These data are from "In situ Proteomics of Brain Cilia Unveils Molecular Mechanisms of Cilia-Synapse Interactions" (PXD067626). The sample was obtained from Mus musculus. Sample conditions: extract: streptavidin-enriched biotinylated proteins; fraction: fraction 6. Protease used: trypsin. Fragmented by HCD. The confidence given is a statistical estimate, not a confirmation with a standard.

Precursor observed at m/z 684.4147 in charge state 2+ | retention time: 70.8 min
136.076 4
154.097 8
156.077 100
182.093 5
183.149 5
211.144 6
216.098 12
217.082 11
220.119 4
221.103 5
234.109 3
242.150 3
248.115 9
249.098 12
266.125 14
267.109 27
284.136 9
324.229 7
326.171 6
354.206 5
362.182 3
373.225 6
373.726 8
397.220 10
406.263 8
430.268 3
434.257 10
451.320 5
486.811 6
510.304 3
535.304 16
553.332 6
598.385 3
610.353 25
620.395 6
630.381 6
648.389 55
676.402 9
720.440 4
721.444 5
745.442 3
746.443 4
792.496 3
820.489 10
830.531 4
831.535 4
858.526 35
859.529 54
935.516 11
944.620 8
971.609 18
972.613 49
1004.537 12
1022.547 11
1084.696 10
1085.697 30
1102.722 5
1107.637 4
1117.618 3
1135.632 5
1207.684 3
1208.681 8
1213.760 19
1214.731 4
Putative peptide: (+304.21)-ETLPLLLQH
Confidence: 0.99
Mods: a TMTpro tag on the N-terminus; Calculated monoisotopic mass: 1366.8145 Da; Mass error: +0.3 ppm; Backbone bonds with an ion: 8 of 8; Protein: MMS19 nucleotide excision repair protein homolog (Mms19, Q9D071); Measured neutral mass: 1366.815 Da; Termini: one end was not made by the enzyme
Fragment matches: 156.077 y1, 648.389 b3, 858.526 b5, 267.109 y2-NH3, 971.609 b6, 535.304 b2, 266.125 y2-H2O, 434.257 b1, 397.220 y3, 1084.696 b7, 284.136 y2, 406.263 a1, 324.229 internal LPL, 620.395 a3, 630.381 b3-H2O, 211.144 internal LP, 183.149 internal LP-CO, 720.440 y6, 830.531 a5, 510.304 y4, 242.150 internal LQ, 745.442 b4